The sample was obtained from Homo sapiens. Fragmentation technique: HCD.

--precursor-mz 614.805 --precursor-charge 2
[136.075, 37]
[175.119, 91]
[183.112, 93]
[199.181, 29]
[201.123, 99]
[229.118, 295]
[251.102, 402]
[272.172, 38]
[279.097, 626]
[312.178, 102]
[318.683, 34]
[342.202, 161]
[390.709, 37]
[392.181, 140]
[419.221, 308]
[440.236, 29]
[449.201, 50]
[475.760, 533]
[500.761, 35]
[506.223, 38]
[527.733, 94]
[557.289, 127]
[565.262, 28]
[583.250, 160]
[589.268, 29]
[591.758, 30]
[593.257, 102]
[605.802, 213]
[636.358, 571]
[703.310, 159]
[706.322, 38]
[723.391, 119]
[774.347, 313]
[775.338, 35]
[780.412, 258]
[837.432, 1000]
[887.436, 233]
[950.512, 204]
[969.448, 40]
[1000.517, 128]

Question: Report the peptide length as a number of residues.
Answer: Residues: 11.

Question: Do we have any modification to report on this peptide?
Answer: None.

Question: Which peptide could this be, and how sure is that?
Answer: DYLGGSPVQHR [99%]

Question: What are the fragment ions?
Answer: {"Y immonium": 136.075, "y1": 175.119, "a2": 251.102, "b2": 279.097, "y2": 312.178, "y5^2+": 318.683, "y7^2+": 390.709, "b3": 392.181, "y8^2+": 419.221, "y3": 440.236, "b4": 449.201, "y9^2+": 475.760, "b5": 506.223, "y10^2+": 557.289, "a6": 565.262, "b6": 593.257, "precursor-H2O^2+": 605.802, "y5": 636.358, "y6": 723.391, "y7": 780.412, "y8": 837.432, "y9": 950.512}

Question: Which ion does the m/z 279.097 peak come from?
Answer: The signal at m/z 279.097 corresponds to b2, namely the first 2 residues (DY), charge 1+.

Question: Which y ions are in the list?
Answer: y1, y2, y3, y5, y6, y7, y8, y9 and y10.

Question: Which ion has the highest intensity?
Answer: m/z 837.432 represents y8, namely the last 8 residues (GGSPVQHR), charge 1+.